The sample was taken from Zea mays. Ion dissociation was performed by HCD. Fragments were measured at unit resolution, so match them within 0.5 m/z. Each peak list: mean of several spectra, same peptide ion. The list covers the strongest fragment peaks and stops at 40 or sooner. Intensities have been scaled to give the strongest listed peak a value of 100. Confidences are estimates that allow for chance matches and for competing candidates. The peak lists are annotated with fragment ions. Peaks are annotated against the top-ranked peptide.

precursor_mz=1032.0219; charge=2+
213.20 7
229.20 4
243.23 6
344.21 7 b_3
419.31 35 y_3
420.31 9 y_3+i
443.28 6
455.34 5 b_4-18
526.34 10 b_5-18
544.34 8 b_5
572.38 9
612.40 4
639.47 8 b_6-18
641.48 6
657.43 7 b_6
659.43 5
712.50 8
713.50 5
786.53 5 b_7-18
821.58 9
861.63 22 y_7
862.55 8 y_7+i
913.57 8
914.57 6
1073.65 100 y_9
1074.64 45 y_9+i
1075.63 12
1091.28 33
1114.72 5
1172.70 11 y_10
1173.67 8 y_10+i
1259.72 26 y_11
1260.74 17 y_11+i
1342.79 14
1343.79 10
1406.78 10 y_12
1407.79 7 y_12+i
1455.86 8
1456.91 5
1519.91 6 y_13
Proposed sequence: TLEEALM(ox)SVPDLETVPFR [high]
Elemental formula: C91H147N21O31S
Matched intensity: 68%
Bond coverage: 8 of 17
Order taken from the database: T1-E3, E4-A5, P10-D11, L12-V15, P16-R18